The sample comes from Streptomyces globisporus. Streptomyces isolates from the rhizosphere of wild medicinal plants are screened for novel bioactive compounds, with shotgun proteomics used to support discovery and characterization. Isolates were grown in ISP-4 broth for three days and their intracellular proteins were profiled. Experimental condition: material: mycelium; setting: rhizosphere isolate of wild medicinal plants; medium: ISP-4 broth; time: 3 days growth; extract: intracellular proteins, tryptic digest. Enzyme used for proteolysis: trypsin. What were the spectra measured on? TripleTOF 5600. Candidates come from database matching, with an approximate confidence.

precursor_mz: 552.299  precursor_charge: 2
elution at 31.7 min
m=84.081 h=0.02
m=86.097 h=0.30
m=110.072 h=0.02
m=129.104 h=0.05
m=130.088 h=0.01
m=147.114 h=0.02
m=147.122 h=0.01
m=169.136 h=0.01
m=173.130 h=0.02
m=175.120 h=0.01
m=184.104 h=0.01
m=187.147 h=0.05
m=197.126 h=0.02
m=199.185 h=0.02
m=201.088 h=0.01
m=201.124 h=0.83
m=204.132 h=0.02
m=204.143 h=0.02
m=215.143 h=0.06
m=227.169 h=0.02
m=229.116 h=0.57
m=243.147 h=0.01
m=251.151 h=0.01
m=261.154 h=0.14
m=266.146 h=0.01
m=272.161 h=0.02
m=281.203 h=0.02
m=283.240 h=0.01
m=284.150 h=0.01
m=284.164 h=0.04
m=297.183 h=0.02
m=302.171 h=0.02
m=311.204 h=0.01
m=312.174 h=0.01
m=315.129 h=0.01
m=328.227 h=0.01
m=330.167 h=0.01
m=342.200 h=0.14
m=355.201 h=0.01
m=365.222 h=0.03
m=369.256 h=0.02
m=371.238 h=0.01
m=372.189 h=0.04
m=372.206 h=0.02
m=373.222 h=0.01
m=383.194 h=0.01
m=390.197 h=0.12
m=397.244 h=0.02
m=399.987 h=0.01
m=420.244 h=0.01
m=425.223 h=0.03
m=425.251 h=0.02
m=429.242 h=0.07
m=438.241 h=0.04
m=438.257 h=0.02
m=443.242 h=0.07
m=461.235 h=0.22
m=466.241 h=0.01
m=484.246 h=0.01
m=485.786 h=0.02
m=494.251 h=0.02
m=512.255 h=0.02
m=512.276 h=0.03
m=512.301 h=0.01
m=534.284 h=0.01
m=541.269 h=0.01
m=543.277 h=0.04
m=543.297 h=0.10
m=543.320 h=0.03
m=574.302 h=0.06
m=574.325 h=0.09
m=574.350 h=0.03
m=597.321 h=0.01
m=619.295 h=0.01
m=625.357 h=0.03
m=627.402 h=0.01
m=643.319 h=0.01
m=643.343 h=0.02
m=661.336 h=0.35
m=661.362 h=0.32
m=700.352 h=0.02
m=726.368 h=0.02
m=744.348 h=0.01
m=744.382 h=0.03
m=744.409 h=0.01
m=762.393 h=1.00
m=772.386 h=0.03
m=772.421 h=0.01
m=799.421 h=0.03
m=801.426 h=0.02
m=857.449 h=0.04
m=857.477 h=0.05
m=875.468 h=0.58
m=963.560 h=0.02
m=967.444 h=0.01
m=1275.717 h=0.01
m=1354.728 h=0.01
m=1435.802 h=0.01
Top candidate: DLLTSIAEGGK
ID confidence: 99%
PTMs: none
Chemical formula: C47H82N12O18
Share of listed intensity explained: 74%
Cleavages seen: 9 of 10
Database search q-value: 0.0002
Protein's organism: Streptomyces globisporus
Measured neutral mass: 1102.583 Da
Residues the ladder does not order: D1-L2
Fragment annotation: y1 147.114; y2 204.132; y3 261.154; y4 390.197; y5 461.235; y6 574.325; y7 661.362; y8 762.393; y9 875.468; y9 2+ 438.241; b2 229.116; b3 342.200; b4 443.242; y1-NH3 130.088; y4-H2O 372.189; y7-H2O 643.343; y8-H2O 744.382; y9-H2O 857.477; y9-H2O 2+ 429.242; y10-H2O 2+ 485.786; b5-H2O 512.276; b6-H2O 625.357; a2 201.124; precursor-H2O 2+ 543.297; internal-SIA 272.161; internal-LTS 302.171; internal-AEGG 315.129; imm K-NH3 84.081; imm L/I 86.097